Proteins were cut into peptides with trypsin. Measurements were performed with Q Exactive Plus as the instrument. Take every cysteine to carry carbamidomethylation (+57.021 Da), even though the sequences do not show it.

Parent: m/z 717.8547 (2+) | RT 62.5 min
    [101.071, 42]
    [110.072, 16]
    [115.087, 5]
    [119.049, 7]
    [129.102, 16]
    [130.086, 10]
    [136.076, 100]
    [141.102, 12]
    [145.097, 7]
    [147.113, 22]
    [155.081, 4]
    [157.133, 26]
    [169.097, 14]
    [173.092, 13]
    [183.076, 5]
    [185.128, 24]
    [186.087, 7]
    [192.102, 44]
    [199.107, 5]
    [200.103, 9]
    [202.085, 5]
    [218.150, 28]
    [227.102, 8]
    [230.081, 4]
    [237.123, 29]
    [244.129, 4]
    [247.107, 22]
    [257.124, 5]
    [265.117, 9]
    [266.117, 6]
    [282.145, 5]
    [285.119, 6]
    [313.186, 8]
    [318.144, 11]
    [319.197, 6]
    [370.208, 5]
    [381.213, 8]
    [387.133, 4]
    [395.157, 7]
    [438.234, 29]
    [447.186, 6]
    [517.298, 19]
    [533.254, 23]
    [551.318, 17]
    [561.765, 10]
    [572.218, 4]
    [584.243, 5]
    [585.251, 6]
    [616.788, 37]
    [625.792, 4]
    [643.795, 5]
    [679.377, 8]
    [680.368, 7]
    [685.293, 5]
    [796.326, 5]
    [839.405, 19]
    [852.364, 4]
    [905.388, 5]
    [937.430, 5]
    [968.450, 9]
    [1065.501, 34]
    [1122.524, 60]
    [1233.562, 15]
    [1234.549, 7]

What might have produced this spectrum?
LAQGPECQLGYAK
Confidence in the match: 0.99
Alternative assignments: n/a

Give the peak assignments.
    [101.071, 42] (imm Q)
    [110.072, 16] (unassigned)
    [115.087, 5] (unassigned)
    [119.049, 7] (unassigned)
    [129.102, 16] (y1-H2O)
    [130.086, 10] (y1-NH3)
    [136.076, 100] (imm Y)
    [141.102, 12] (unassigned)
    [145.097, 7] (unassigned)
    [147.113, 22] (y1)
    [155.081, 4] (internal-GP)
    [157.133, 26] (a2)
    [169.097, 14] (unassigned)
    [173.092, 13] (unassigned)
    [183.076, 5] (unassigned)
    [185.128, 24] (b2)
    [186.087, 7] (internal-QG)
    [192.102, 44] (unassigned)
    [199.107, 5] (internal-PE-CO)
    [200.103, 9] (internal-AQ)
    [202.085, 5] (unassigned)
    [218.150, 28] (y2)
    [227.102, 8] (internal-PE)
    [230.081, 4] (unassigned)
    [237.123, 29] (unassigned)
    [244.129, 4] (unassigned)
    [247.107, 22] (unassigned)
    [257.124, 5] (internal-AQG)
    [265.117, 9] (unassigned)
    [266.117, 6] (unassigned)
    [282.145, 5] (unassigned)
    [285.119, 6] (unassigned)
    [313.186, 8] (b3)
    [318.144, 11] (unassigned)
    [319.197, 6] (unassigned)
    [370.208, 5] (b4)
    [381.213, 8] (y3)
    [387.133, 4] (internal-PEC)
    [395.157, 7] (unassigned)
    [438.234, 29] (y4)
    [447.186, 6] (unassigned)
    [517.298, 19] (unassigned)
    [533.254, 23] (y9 2+)
    [551.318, 17] (y5)
    [561.765, 10] (y10 2+)
    [572.218, 4] (unassigned)
    [584.243, 5] (unassigned)
    [585.251, 6] (unassigned)
    [616.788, 37] (y11-H2O 2+)
    [625.792, 4] (y11 2+)
    [643.795, 5] (unassigned)
    [679.377, 8] (y6)
    [680.368, 7] (unassigned)
    [685.293, 5] (internal-PECQLG)
    [796.326, 5] (unassigned)
    [839.405, 19] (y7)
    [852.364, 4] (unassigned)
    [905.388, 5] (unassigned)
    [937.430, 5] (unassigned)
    [968.450, 9] (y8)
    [1065.501, 34] (y9)
    [1122.524, 60] (y10)
    [1233.562, 15] (y11-NH3)
    [1234.549, 7] (unassigned)

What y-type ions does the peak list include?
y1, y2, y3, y4, y5, y6, y7, y8, y9, y10 and y11.

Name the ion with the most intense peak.
The identity of the m/z 136.076 peak is imm Y: the immonium ion of tyrosine.